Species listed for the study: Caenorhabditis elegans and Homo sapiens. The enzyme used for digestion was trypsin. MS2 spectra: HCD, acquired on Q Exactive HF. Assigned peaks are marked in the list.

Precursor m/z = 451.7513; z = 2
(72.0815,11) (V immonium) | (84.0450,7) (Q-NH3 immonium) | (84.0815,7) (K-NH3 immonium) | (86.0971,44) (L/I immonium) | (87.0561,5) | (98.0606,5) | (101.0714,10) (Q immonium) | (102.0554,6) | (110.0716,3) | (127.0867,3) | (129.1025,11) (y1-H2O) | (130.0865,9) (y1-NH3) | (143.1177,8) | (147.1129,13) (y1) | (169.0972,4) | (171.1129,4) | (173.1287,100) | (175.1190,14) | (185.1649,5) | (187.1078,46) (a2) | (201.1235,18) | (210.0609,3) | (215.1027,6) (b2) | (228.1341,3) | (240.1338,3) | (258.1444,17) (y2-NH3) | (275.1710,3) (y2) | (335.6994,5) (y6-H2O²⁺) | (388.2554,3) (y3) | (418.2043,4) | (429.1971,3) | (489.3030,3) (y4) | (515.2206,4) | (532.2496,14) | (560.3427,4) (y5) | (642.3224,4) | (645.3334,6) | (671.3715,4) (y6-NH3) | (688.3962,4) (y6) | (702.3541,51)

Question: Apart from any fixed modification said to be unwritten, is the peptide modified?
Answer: No, none to report.

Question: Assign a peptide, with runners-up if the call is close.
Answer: DVQATLQK - very strong

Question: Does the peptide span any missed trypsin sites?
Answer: Missed cleavages: none.

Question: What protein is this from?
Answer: NADPH--cytochrome P450 reductase (emb-8, Q09590, Caenorhabditis elegans), residues 623 to 630.

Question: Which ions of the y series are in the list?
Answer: y1, y2, y3, y4, y5 and y6.